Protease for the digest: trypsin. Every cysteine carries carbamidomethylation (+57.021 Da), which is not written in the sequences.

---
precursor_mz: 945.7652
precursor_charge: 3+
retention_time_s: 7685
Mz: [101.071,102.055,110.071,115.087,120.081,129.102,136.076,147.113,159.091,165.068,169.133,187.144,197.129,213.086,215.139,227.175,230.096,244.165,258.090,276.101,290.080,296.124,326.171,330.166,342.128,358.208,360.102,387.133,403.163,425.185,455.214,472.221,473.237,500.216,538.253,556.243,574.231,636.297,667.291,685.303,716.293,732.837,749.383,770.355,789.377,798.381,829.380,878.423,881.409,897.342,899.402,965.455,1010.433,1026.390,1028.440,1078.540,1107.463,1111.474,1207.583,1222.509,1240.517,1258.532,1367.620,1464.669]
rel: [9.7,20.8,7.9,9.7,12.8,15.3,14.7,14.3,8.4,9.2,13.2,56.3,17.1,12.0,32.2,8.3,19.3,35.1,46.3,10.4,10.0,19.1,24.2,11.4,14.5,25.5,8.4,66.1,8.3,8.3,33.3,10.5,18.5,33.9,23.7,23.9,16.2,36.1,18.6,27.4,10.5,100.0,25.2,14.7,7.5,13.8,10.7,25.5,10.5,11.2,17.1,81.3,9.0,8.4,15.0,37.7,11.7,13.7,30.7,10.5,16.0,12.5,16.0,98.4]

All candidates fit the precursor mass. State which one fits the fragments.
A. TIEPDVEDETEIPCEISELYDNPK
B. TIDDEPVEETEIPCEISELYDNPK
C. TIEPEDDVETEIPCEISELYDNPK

Selected: B, TIDDEPVEETEIPCEISELYDNPK. Per candidate, the matched b and y ions number 18 for A, 21 for B and 19 for C.

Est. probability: 99%
Assigned peaks:
102.055	imm. E
129.102	y1-H2O+
136.076	imm. Y
147.113	y1+
187.144	a2+
197.129	b2-H2O+
215.139	b2+
230.096	int(PC-CO)
244.165	y2+
258.090	int(PC)
290.080	int(CE)
326.171	int(EPV)
330.166	b3+
342.128	int(DEP)
358.208	y3+
360.102	int(DDE)
387.133	int(PCE)
403.163	int(CEI)
455.214	int(EPVE)
473.237	y4+
500.216	int(EIPC)
574.231	b5+
636.297	y5+
685.303	int(PVEETE)
716.293	int(PCEISE)
732.837	y12++
749.383	y6+
770.355	b7+
789.377	y13++
878.423	y7+
899.402	b8+
965.455	y8+
1010.433	b9-H2O+
1028.440	b9+
1078.540	y9+
1111.474	b10-H2O+
1207.583	y10+
1240.517	b11-H2O+
1258.532	b11+
1367.620	y11+
1464.669	y12+